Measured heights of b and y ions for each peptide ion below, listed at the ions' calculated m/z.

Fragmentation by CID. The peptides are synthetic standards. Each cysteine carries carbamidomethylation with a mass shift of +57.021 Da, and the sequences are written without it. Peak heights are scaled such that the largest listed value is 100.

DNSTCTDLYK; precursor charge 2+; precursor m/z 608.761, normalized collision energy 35
230.077	23	b2
310.176	26	y2
317.109	10	b3
320.171	1	y5(2+)
400.186	28	y6(2+)
418.157	9	b4
423.260	20	y3
450.710	7	y7(2+)
494.226	42	y8(2+)
538.287	36	y4
551.248	17	y9(2+)
578.188	27	b5
639.335	49	y5
679.235	5	b6
794.262	10	b7
799.365	100	y6
900.413	48	y7
907.346	9	b8
987.445	65	y8
1070.410	15	b9
1101.488	1	y9

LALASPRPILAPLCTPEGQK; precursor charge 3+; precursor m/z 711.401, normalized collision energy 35
298.213	6	b3
330.172	1	y6(2+)
332.193	2	y3
355.221	1	b7(2+)
369.250	7	b4
410.187	5	y7(2+)
456.282	7	b5
460.290	7	b9(2+)
461.235	1	y4
515.255	100	y9(2+)
516.832	17	b10(2+)
550.774	18	y10(2+)
552.350	27	b11(2+)
553.334	9	b6
558.288	10	y5
600.877	11	b12(2+)
607.316	3	y11(2+)
657.419	11	b13(2+)
659.336	11	y6
663.858	4	y12(2+)
737.434	5	b14(2+)
787.958	9	b15(2+)
790.435	1	y14(2+)
806.488	3	b8
819.367	15	y7
838.961	25	y15(2+)
882.477	32	y16(2+)
901.006	1	b17(2+)
917.996	22	y17(2+)
919.572	11	b9
929.516	2	b18(2+)
932.451	7	y8
974.538	34	y18(2+)
993.546	6	b19(2+)
1029.503	33	y9
1032.656	10	b10
1100.541	2	y10
1103.693	37	b11
1313.830	1	b13
1473.861	1	b14
1574.909	1	b15

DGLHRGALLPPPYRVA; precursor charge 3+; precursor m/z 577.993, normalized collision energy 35
173.056	1	b2
173.116	1	y3(2+)
189.123	1	y2
212.103	1	b4(2+)
286.140	1	b3
290.154	1	b5(2+)
303.174	3	y5(2+)
345.224	1	y3
351.700	15	y6(2+)
354.183	3	b7(2+)
400.227	100	y7(2+)
410.725	24	b8(2+)
423.199	1	b4
456.769	4	y8(2+)
467.267	70	b9(2+)
508.288	2	y4
513.311	4	y9(2+)
515.793	34	b10(2+)
548.829	10	y10(2+)
564.320	8	b11(2+)
579.300	1	b5
605.341	11	y5
636.321	3	b6
655.391	3	y12(2+)
694.378	2	b13(2+)
702.393	24	y6
707.358	5	b7
723.920	4	y13(2+)
772.428	6	b14(2+)
780.462	1	y14(2+)
799.446	53	y7
820.442	9	b8
912.530	2	y8
933.526	49	b9
1025.614	1	y9
1030.579	1	b10
1096.651	1	y10
1127.632	1	b11
1153.673	1	y11
1224.685	1	b12
1309.774	1	y12
1387.748	1	b13

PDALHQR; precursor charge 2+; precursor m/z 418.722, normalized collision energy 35
175.119	19	y1
213.087	48	b2
277.164	3	y4(2+)
284.124	61	b3
303.178	45	y2
312.682	76	y5(2+)
370.196	50	y6(2+)
397.208	31	b4
440.236	100	y3
534.267	27	b5
553.320	43	y4
624.358	93	y5
662.326	11	b6
739.385	35	y6

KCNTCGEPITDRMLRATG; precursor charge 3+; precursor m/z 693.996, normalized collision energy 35
202.092	1	b3(2+)
248.124	1	y3
259.158	1	y5(2+)
289.133	3	b2
361.141	1	b6(2+)
402.729	16	y7(2+)
403.176	16	b3
404.225	2	y4
425.663	2	b7(2+)
460.243	1	y8(2+)
474.189	1	b8(2+)
504.223	2	b4
510.766	2	y9(2+)
517.309	2	y5
530.731	3	b9(2+)
567.308	2	y10(2+)
581.255	2	b10(2+)
615.835	31	y11(2+)
638.768	4	b11(2+)
648.350	11	y6
664.254	4	b5
680.356	3	y12(2+)
708.867	10	y13(2+)
716.819	4	b12(2+)
721.276	1	b6
782.339	3	b13(2+)
788.882	20	y14(2+)
804.451	5	y7
838.881	2	b14(2+)
839.406	25	y15(2+)
850.318	9	b7
896.427	52	y16(2+)
916.932	2	b15(2+)
919.478	2	y8
947.371	1	b8
952.450	1	b16(2+)
976.443	100	y17(2+)
1020.526	1	y9
1060.455	1	b9
1133.609	1	y10
1161.503	1	b10
1230.662	1	y11
1276.530	3	b11

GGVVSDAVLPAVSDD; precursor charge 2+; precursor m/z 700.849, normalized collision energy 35
214.119	1	b3
249.072	1	y2
313.187	3	b4
336.104	9	y3
400.219	1	b5
435.172	3	y4
506.209	1	y5
515.246	2	b6
586.283	4	b7
603.262	100	y6
685.352	60	b8
716.346	81	y7
798.436	86	b9
815.415	3	y8
886.452	3	y9
895.488	1	b10
966.525	4	b11
1001.479	2	y10
1065.594	25	b12
1088.511	9	y11
1152.626	2	b13
1187.579	1	y12
1267.653	1	b14

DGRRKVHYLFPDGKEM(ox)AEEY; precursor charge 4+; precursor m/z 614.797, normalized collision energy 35
173.056	1	b2
182.081	38	y1
205.122	1	b5(3+)
238.145	1	b6(3+)
243.133	1	b4(2+)
307.180	1	b5(2+)
311.124	25	y2
329.157	1	b3
338.186	2	b8(3+)
356.714	1	b6(2+)
375.881	7	b9(3+)
425.244	100	b7(2+)
440.166	6	y3
485.258	10	b4
486.703	10	y8(2+)
495.597	25	b12(3+)
506.775	2	b8(2+)
511.203	16	y4
544.216	4	y9(2+)
592.742	60	y10(2+)
613.353	1	b5
615.278	1	y15(3+)
636.852	80	b10(2+)
658.239	5	y5
666.277	8	y11(2+)
712.421	3	b6
722.819	4	y12(2+)
742.891	31	b12(2+)
759.036	66	b19(3+)
762.044	4	y18(3+)
771.402	8	b13(2+)
781.051	2	y19(3+)
787.281	6	y6
804.350	2	y13(2+)
835.450	2	b14(2+)
915.376	1	y7
922.414	1	y15(2+)
972.398	6	y8
973.489	3	b16(2+)
986.461	1	y16(2+)
1012.544	1	b8
1064.512	1	y17(2+)
1073.529	1	b18(2+)
1087.425	3	y9
1125.628	1	b9
1142.563	1	y18(2+)
1184.478	6	y10
1331.546	1	y11

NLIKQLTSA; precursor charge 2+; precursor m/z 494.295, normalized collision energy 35
177.087	14	y2
228.134	37	b2
235.160	1	b4(2+)
278.135	13	y3
324.190	1	y6(2+)
341.218	42	b3
380.732	2	y7(2+)
391.219	2	y4
406.255	6	b7(2+)
437.274	5	y8(2+)
449.771	26	b8(2+)
469.313	1	b4
519.277	3	y5
597.372	2	b5
647.372	58	y6
710.456	23	b6
760.456	100	y7
811.504	33	b7
873.540	1	y8
898.536	2	b8